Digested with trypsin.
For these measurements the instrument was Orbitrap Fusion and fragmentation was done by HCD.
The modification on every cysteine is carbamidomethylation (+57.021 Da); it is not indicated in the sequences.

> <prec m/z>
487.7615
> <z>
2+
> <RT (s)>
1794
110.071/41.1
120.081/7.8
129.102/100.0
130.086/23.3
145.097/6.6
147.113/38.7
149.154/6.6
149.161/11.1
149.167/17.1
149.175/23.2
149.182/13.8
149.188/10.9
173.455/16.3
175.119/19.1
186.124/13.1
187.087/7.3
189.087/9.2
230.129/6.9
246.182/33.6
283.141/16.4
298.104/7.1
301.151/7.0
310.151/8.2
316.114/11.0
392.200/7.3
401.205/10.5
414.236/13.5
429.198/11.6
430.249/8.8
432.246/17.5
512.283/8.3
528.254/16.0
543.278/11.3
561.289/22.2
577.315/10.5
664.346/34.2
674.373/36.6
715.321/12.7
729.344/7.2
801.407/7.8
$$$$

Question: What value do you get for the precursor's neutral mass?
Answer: The m/z less the proton mass (1.00728), all multiplied by 2, is 973.508 Da.

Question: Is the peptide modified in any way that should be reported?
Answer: No.

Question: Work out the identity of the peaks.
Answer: y1 = 147.113 | y2 = 246.182 | y4 = 432.246 | y5 = 561.289 | y6 = 674.373 | y8^2+ = 430.249 | b3 = 301.151 | b4 = 414.236 | b5 = 543.278 | b7 = 729.344 | y1-H2O = 129.102 | y1-NH3 = 130.086 | b3-H2O = 283.141 | internal EGE-H2O = 298.104 | internal EGE = 316.114 | internal IEGE = 429.198

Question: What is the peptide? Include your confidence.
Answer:
1. DGKIEGEVK (0.99)
Further peaks fit a co-eluting peptide: TAHSSIMAR, 2+, precursor 487.25. Ions: y1 = 175.119 | b3 = 310.151 | y5 = 577.315 | y6 = 664.346 | y7 = 801.407